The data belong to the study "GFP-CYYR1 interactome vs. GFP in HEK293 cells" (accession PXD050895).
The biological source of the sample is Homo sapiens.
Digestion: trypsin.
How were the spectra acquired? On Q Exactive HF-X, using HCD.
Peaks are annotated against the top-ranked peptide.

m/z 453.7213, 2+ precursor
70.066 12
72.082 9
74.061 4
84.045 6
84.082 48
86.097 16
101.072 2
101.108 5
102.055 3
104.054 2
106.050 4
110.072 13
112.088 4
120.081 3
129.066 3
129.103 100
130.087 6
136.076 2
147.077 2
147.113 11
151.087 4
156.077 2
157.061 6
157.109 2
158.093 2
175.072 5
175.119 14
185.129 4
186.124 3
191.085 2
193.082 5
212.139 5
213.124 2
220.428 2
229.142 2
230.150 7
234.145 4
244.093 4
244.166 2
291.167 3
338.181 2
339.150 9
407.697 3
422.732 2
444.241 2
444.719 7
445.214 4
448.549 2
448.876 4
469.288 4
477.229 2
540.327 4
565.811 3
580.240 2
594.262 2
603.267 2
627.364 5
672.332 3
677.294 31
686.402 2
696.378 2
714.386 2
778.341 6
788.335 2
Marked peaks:
mz,ion
147.113,y1
234.145,y2
291.167,y3
477.229,y5
580.240,y6
677.294,y7
339.150,y7++
778.341,y8
230.150,b2
129.103,y1-H2O
130.087,y1-NH3
212.139,b2-H2O
213.124,b2-NH3
101.108,a1
444.719,p-H2O++
244.093,int GEG
70.066,imm. P
74.061,imm. T
84.045,imm. E-H2O
84.082,imm. K-NH3
102.055,imm. E
Best hit: KTPCGEGSK - 99%
Elemental formula: C36H63N11O14S; Monoisotopic mass: 905.4277 Da; Precursor mass error: +0.4 ppm; Intensity explained: 63%; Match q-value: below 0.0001; Protein: Small ribosomal subunit protein uS10 (RPS20, P60866); Protein positions: 67-75; Taxon: Homo sapiens; Measured neutral mass: 905.428 Da; Order not fixed by the main ion series: G5-E6